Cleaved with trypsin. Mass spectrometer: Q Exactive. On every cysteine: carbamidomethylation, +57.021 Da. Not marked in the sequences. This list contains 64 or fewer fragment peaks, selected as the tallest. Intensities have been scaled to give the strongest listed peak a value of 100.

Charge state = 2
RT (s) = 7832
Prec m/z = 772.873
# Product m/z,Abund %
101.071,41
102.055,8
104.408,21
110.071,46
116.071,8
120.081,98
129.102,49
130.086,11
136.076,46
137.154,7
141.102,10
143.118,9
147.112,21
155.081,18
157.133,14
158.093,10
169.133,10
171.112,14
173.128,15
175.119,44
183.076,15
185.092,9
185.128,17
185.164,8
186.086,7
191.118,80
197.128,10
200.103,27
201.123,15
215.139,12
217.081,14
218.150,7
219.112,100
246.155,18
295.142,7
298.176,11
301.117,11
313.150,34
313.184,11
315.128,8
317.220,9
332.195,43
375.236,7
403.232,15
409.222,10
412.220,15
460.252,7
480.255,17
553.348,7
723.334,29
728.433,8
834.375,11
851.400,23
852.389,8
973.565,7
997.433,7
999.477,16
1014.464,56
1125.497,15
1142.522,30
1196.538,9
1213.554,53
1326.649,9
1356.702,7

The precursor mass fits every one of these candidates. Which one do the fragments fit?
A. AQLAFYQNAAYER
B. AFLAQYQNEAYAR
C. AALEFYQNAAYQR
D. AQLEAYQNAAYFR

B - AFLAQYQNEAYAR. b and y ions that find a matching peak: 6 for A, 13 for B, 1 for C and 3 for D.

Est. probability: 0.90
Peak identities: 219.11 b2, 120.08 immonium F, 191.12 a2, 1014.46 y8, 1213.55 y10, 136.08 immonium Y, 175.12 y1, 332.20 b3, 101.07 immonium Q, 1142.52 y9, 723.33 y6, 200.10 int AQ, 851.40 y7, 246.16 y2, 185.13 int LA, 480.26 y4, 1125.50 y9-NH3, 403.23 b4, 157.13 int LA-CO, 313.18 int LAQ, 834.38 y7-NH3, 409.22 y3, 158.09 y1-NH3, 1326.65 y11, 1196.54 y10-NH3, 102.06 immonium E, 315.13 int NEA, 997.43 y8-NH3, 460.25 int FLAQ, 375.24 a4